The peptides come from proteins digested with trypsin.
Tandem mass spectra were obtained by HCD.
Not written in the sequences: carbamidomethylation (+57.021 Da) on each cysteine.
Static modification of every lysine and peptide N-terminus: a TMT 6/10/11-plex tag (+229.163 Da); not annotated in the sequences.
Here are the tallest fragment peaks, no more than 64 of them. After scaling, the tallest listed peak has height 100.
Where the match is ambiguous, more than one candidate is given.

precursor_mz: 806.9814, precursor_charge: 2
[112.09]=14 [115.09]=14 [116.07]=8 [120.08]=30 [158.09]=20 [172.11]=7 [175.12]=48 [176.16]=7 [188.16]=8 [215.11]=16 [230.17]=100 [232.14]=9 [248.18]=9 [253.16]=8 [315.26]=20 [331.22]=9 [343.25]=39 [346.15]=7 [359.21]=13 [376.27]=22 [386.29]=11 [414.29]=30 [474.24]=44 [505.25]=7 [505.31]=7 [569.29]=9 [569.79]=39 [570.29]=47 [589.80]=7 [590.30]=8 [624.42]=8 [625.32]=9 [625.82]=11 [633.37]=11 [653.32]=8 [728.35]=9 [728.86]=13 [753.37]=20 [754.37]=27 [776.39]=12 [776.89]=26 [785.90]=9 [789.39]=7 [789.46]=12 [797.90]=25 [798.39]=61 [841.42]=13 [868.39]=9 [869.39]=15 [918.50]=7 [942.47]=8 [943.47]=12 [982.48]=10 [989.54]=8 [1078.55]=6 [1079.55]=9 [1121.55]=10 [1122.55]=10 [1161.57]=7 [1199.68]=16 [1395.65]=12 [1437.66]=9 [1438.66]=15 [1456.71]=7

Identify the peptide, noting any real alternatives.
1. LAPLAEGVQEK - very high, 99%

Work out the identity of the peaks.
230.17 cleaved tag
315.26 a1
343.25 b1
376.27 y1
386.29 a2
414.29 b2
505.31 y2
624.42 b4
633.37 y3
789.46 y5
918.50 y6
989.54 y7
1199.68 y9

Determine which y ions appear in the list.
y1, y2, y3, y5, y6, y7 and y9.